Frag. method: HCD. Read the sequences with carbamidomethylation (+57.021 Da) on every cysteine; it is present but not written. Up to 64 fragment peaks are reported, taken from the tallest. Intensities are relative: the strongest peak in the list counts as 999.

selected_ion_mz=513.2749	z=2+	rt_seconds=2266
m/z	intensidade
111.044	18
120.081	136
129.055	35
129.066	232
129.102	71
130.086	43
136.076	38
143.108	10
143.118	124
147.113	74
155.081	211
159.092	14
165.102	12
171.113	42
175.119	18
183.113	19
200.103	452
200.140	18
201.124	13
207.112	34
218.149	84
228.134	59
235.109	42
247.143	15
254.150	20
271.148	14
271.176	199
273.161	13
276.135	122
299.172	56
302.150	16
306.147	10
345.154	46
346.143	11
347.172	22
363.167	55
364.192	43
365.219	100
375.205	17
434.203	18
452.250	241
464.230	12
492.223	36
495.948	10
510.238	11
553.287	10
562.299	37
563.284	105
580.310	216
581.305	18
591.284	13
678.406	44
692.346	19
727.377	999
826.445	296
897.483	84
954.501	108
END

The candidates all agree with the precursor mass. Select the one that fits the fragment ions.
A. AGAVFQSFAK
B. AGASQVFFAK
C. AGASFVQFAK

Choice A (AGAVFQSFAK).

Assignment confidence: 0.99
Ion assignments: 120.081 = immonium F, 129.066 = b2, 129.102 = y1-H2O, 130.086 = y1-NH3, 143.118 = internal-AV-CO, 147.113 = y1, 171.113 = internal-AV, 200.103 = b3, 200.140 = y2-H2O, 201.124 = y2-NH3, 207.112 = internal-SF-CO, 218.149 = y2, 228.134 = internal-GAV, 235.109 = internal-SF, 247.143 = internal-VF, 271.176 = a4, 276.135 = internal-FQ, 299.172 = b4, 306.147 = internal-SFA, 345.154 = internal-FQS-H2O, 363.167 = internal-FQS, 364.192 = y6^2, 365.219 = y3, 375.205 = internal-VFQ, 434.203 = internal-QSFA, 452.250 = y4, 510.238 = internal-FQSF, 562.299 = y5-H2O, 563.284 = y5-NH3, 580.310 = y5, 727.377 = y6, 826.445 = y7, 897.483 = y8, 954.501 = y9